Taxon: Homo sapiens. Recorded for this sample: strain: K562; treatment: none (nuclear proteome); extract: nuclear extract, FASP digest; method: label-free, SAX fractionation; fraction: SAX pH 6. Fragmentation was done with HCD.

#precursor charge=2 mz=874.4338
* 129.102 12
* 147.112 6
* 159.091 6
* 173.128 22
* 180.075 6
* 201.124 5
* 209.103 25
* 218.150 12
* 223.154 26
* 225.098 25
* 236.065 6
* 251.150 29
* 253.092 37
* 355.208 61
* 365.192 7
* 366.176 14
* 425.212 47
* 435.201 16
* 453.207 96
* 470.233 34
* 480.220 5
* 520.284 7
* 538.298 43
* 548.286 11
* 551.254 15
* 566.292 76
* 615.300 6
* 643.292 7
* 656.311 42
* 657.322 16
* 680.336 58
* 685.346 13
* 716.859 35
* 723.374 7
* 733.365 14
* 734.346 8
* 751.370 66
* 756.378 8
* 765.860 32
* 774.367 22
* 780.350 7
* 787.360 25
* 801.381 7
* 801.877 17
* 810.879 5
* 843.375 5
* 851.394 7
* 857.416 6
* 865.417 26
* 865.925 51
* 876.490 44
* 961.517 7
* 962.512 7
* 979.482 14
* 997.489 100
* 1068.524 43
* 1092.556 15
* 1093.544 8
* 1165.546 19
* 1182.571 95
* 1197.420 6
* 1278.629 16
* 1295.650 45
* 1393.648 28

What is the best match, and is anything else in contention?
SIDHLNAPLMWDHAK, probability 99%

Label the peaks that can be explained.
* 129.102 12 y1-H2O
* 147.112 6 y1
* 159.091 6 imm(W)
* 173.128 22 a2
* 180.075 6 unknown
* 201.124 5 b2
* 209.103 25 int. HA
* 218.150 12 y2
* 223.154 26 int. HL-CO
* 225.098 25 int. DH-CO
* 236.065 6 unknown
* 251.150 29 int. HL
* 253.092 37 int. DH
* 355.208 61 y3
* 365.192 7 int. HLN
* 366.176 14 int. IDH
* 425.212 47 a4
* 435.201 16 b4-H2O
* 453.207 96 b4
* 470.233 34 y4
* 480.220 5 int. DHLN
* 520.284 7 unknown
* 538.298 43 a5
* 548.286 11 b5-H2O
* 551.254 15 unknown
* 566.292 76 b5
* 615.300 6 unknown
* 643.292 7 int. PLMWD
* 656.311 42 y5
* 657.322 16 unknown
* 680.336 58 b6
* 685.346 13 unknown
* 716.859 35 y12++
* 723.374 7 a7
* 733.365 14 b7-H2O
* 734.346 8 b7-NH3
* 751.370 66 b7
* 756.378 8 unknown
* 765.860 32 b13++
* 774.367 22 y13++
* 780.350 7 int. PLMWDH
* 787.360 25 y6
* 801.381 7 b14++
* 801.877 17 unknown
* 810.879 5 unknown
* 843.375 5 unknown
* 851.394 7 unknown
* 857.416 6 unknown
* 865.417 26 p-H2O++
* 865.925 51 p-NH3++
* 876.490 44 unknown
* 961.517 7 b9
* 962.512 7 b9 M+1
* 979.482 14 y8-H2O
* 997.489 100 y8
* 1068.524 43 y9
* 1092.556 15 b10
* 1093.544 8 unknown
* 1165.546 19 y10-NH3
* 1182.571 95 y10
* 1197.420 6 unknown
* 1278.629 16 b11
* 1295.650 45 y11
* 1393.648 28 b12

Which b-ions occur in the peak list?
b2, b4, b5, b6, b7, b9, b10, b11, b12, b13 and b14.

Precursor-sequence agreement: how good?
Theoretical m/z 874.4329; mass error +1.1 ppm.

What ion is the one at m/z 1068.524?
The peak at m/z 1068.524 belongs to y9, i.e. the last 9 residues (APLMWDHAK), charge 1+.

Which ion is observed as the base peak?
m/z 997.489 is due to y8, that is, the last 8 residues (PLMWDHAK), charge 1+.